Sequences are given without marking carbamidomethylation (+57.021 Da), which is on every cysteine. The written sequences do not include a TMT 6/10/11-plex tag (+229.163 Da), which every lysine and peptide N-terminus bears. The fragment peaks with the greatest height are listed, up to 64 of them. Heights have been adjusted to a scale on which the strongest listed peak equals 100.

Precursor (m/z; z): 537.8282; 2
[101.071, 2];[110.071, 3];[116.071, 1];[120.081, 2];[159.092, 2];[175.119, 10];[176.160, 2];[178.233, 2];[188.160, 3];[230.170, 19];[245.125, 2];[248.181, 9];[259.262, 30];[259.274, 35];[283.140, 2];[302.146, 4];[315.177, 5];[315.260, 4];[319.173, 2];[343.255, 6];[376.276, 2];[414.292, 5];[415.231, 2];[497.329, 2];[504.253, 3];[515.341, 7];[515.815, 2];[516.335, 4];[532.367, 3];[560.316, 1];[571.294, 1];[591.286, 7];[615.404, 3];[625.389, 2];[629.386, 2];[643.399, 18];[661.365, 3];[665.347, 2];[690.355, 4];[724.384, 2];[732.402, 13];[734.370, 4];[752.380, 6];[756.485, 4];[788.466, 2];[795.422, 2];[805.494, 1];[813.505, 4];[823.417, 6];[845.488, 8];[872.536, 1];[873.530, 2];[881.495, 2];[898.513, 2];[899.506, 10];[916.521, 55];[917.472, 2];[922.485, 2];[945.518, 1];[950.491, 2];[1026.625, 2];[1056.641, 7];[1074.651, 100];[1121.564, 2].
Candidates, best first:
1. LATQIGSR: near certain
Mods: only the fixed ones | Chemical formula: C43[13C]4H84N13[15N]O14 | Calculated monoisotopic mass: 1073.6396 Da | Error: +2.1 ppm | Intensity explained: 46% | Cleavages seen: 7 of 7 | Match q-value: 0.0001 | From protein: UvrABC system protein A (uvrA, O34863) | Position in protein: 497-504 | Observed mass: 1073.642 Da | Residues whose order the peaks leave open: none
Labelled peaks:
- 1074.65: prec
- 230.17: cleaved tag
- 643.40: b4
- 732.40: y7
- 175.12: y1
- 515.34: b3
- 343.26: b1
- 414.29: b2
- 813.51: b6
- 756.49: b5
- 302.15: y3-NH3
- 315.26: a1
- 661.37: y6
- 615.40: a4
- 625.39: b4-H2O
- 497.33: b3-H2O
- 415.23: y4-NH3
- 245.13: y2-NH3
- 319.17: y3
- 101.07: immonium Q
- 560.32: y5

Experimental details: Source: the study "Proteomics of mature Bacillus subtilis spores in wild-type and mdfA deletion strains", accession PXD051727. Biological source: Bacillus subtilis PY79. Experimental condition: strain: PY79; material: mature spores; extract: high pH reversed-phase peptide fraction; fraction: 5. Digestion protease: trypsin. MS used: Orbitrap Fusion.